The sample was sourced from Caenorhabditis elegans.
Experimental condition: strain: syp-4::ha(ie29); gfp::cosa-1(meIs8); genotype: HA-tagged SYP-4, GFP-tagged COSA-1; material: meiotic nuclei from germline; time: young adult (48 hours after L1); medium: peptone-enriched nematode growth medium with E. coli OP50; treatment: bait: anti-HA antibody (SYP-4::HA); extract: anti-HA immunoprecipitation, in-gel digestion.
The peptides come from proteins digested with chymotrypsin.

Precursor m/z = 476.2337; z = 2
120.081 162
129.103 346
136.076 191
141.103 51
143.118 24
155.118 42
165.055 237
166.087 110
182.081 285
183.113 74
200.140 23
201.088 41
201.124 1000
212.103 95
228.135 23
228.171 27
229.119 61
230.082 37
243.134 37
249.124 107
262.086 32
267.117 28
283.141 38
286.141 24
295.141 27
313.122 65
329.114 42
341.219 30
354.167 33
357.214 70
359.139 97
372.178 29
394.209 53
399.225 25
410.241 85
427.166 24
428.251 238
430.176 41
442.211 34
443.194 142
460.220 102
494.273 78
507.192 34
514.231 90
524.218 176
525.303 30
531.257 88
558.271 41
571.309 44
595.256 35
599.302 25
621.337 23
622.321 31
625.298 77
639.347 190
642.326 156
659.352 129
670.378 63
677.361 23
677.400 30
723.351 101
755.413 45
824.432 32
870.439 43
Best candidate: DIKAPNM[+15.9949]F [99%]
Modifications: oxidation on M7
Chemical formula: C42H66N10O13S
Intensity explained: 55%
Bonds covered: 6 of 7
Taxon: Caenorhabditis elegans
Neutral mass: 950.453 Da
Annotation:
| m/z | ion |
|---|---|
| 201.124 | a2 |
| 428.251 | b4 |
| 639.347 | b6 |
| 524.218 | y4 |
| 120.081 | Imm-F |
| 659.352 | y6-CH4SO |
| 166.087 | y1 |
| 249.124 | y2-CH4SO |
| 460.220 | y4-CH4SO |
| 723.351 | y6 |
| 359.139 | PNM[+15.9949] internal |
| 212.103 | PN internal |
| 531.257 | y5-CH4SO |
| 410.241 | b4-H2O |
| 357.214 | b3 |
| 313.122 | y2 |
| 229.119 | b2 |
| 430.176 | APNM[+15.9949] internal |
| 283.141 | APN internal |
| 595.256 | y5 |
| 507.192 | y4-NH3 |
| 262.086 | NM[+15.9949] internal |
| 622.321 | b6-NH3 |
| 525.303 | b5 |
| 427.166 | y3 |
| 200.140 | KA internal |
| 621.337 | b6-H2O |